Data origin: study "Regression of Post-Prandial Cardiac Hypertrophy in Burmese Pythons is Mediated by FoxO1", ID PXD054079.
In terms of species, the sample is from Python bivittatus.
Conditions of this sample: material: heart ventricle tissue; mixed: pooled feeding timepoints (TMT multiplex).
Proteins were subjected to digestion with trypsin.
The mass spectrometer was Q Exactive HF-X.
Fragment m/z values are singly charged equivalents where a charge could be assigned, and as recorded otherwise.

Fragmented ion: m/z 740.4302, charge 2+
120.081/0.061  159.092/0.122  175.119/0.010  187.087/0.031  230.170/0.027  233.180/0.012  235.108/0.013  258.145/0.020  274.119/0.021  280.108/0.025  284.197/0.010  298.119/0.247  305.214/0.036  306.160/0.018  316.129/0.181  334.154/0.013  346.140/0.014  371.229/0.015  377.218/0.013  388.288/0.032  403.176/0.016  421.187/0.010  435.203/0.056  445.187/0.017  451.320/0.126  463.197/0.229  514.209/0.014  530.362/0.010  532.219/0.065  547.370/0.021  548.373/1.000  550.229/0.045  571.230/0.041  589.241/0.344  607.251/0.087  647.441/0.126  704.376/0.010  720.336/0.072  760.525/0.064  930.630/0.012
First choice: (ac)-SWFSGILVPK(tmtpro)
Est. probability: 99%
Alternatives: none
Mods: acetylation on the N-terminus and a TMTpro tag on K10 | Chemical formula: C66[13C]7H111N13[15N]2O17 | Calculated mass: 1478.8458 Da | Precursor mass error: +0.0 ppm | Explained intensity: 92% | Cleavages seen: 8 of 9 | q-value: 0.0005 | From protein: adenylate cyclase (ADCY6, A0A9F2N9K7) | Taxon: Python bivittatus | Neutral mass: 1478.846 Da | Residues whose order the peaks leave open: S1-W2
Peaks accounted for: [(120.081, "immonium F"), (159.092, "immonium W"), (235.108, "internal FS"), (258.145, "internal SGI"), (284.197, "internal GIL"), (298.119, "b2-H2O"), (305.214, "tag ion"), (306.160, "internal WF-CO"), (316.129, "b2"), (334.154, "internal WF"), (371.229, "internal SGIL"), (403.176, "internal WFS-H2O"), (421.187, "internal WFS"), (435.203, "a3"), (445.187, "b3-H2O"), (451.320, "y1"), (463.197, "b3"), (530.362, "y2-H2O"), (532.219, "b4-H2O"), (548.373, "y2"), (550.229, "b4"), (589.241, "b5-H2O"), (607.251, "b5"), (647.441, "y3"), (720.336, "b6"), (760.525, "y4"), (930.630, "y6")]